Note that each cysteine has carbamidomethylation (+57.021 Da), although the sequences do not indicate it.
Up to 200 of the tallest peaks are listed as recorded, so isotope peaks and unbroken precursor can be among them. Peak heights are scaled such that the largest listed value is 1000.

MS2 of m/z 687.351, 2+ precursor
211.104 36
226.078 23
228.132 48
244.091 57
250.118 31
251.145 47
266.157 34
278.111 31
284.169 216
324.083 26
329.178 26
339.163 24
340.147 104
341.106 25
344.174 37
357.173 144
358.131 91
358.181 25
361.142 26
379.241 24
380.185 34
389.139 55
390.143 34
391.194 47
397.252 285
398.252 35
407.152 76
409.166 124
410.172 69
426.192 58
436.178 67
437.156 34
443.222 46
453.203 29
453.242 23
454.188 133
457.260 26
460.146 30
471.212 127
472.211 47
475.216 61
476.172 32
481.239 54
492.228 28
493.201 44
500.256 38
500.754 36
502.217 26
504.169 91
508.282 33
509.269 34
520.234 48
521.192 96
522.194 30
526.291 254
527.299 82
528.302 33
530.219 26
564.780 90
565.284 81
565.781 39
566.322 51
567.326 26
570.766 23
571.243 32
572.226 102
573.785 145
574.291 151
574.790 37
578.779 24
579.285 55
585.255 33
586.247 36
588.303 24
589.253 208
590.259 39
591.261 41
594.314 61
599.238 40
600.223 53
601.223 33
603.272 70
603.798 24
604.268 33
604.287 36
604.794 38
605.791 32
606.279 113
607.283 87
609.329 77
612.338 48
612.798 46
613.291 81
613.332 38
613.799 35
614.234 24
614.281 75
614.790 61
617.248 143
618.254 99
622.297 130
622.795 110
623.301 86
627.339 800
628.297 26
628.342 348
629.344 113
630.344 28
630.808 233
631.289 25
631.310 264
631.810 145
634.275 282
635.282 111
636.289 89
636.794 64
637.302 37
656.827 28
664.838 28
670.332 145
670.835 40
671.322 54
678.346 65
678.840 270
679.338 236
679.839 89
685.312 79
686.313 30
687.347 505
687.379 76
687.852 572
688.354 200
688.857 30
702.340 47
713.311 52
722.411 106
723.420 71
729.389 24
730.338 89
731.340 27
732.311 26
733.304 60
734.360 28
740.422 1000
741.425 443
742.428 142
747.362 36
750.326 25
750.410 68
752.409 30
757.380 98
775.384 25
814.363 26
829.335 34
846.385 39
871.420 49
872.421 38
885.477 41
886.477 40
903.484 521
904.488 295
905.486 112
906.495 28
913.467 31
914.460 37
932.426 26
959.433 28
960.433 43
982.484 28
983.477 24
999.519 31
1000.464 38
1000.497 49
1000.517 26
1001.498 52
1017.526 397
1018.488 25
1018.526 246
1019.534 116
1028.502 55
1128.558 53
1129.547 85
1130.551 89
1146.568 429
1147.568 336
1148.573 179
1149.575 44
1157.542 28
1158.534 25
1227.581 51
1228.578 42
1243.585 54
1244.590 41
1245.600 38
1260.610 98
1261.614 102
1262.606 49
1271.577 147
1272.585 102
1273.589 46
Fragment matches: 284.169 y2 +HK, 397.252 y3 +L, 526.291 y4 +E, 627.339 y5 +T, 740.422 y6 +L, 903.484 y7 +Y, 1017.526 y8 +N, 509.269 y8²⁺, 1146.568 y9 +E, 573.785 y9²⁺, 1260.610 y10 +N, 630.808 y10²⁺, 228.132 b2 +LN, 357.173 b3 +E, 471.212 b4 +N, 634.275 b5 +Y, 747.362 b6 +L, 1227.581 b10, 266.157 y2-H2O, 379.241 y3-H2O, 508.282 y4-H2O, 609.329 y5-H2O, 722.411 y6-H2O, 885.477 y7-H2O, 999.519 y8-H2O, 1000.497 y8-NH3, 500.256 y8-H2O²⁺, 1128.558 y9-H2O, 1129.547 y9-NH3, 564.780 y9-H2O²⁺, 1243.585 y10-NH3, 622.297 y10-NH3²⁺, 211.104 b2-NH3, 339.163 b3-H2O, 340.147 b3-NH3, 453.203 b4-H2O, 454.188 b4-NH3, 617.248 b5-NH3, 730.338 b6-NH3, 959.433 b8-H2O, 329.178 a3, 443.222 a4, 606.279 a5, 678.346 p-H2O²⁺, 678.840 p-NH3²⁺, 687.347 p²⁺, 226.078 int. NE-H2O, 244.091 int. NE, 250.118 int. NY-CO, 278.111 int. NY, 358.131 int. NEN, 389.139 int. ENY-H2O, 391.194 int. NYL, 407.152 int. ENY, 457.260 int. LTEL, 481.239 int. TELH, 520.234 int. ENYL, 521.192 int. NENY, 398.252 y3 13C, 472.211 b4 13C, 500.754 y8-H2O²⁺ 13C, 522.194 int. NENY 13C, 527.299 y4 13C, 528.302 y4 13C2, 565.284 y9-H2O²⁺ 13C, 574.291 y9²⁺ 13C, 574.790 y9²⁺ 13C2, 607.283 a5 13C, 618.254 b5-NH3 13C, 622.795 y10-NH3²⁺ 13C, 623.301 y10-NH3²⁺ 13C2, 628.342 y5 13C, 629.344 y5 13C2, 630.344 y5 13C3, 631.310 y10²⁺ 13C, 631.810 y10²⁺ 13C2, 635.282 b5 13C, 636.289 b5 13C2, 679.338 p-NH3²⁺ 13C, 679.839 p-NH3²⁺ 13C2, 687.852 p²⁺ 13C, 688.354 p²⁺ 13C2, 688.857 p²⁺ 13C3, 723.420 y6-H2O 13C, 731.340 b6-NH3 13C, 741.425 y6 13C, 742.428 y6 13C2, 886.477 y7-H2O 13C, 904.488 y7 13C, 905.486 y7 13C2, 906.495 y7 13C3, 1000.517 y8-H2O 13C, 1001.498 y8-NH3 13C, 1018.526 y8 13C, 1019.534 y8 13C2, 1130.551 y9-NH3 13C, 1147.568 y9 13C, 1148.573 y9 13C2, 1149.575 y9 13C3, 1228.578 b10 13C, 1244.590 y10-NH3 13C, 1245.600 y10-NH3 13C2, 1261.614 y10 13C
Best candidate: LNENYLTELHK
Conf.: 99%
PTMs: none | Molecular formula: C61H96N16O20 | Calculated mass: 1372.6987 Da | Intensity explained: 75% | Bonds covered: 10 of 10 | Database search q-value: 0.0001 | Measured neutral mass: 1372.687 Da | Cleavage: one end was not made by the enzyme | Order not shown by the fragments: none

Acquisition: The sample: organism: Macaca fascicularis; material: sperm. Enzyme used for proteolysis: trypsin. Data were collected on timsTOF Pro.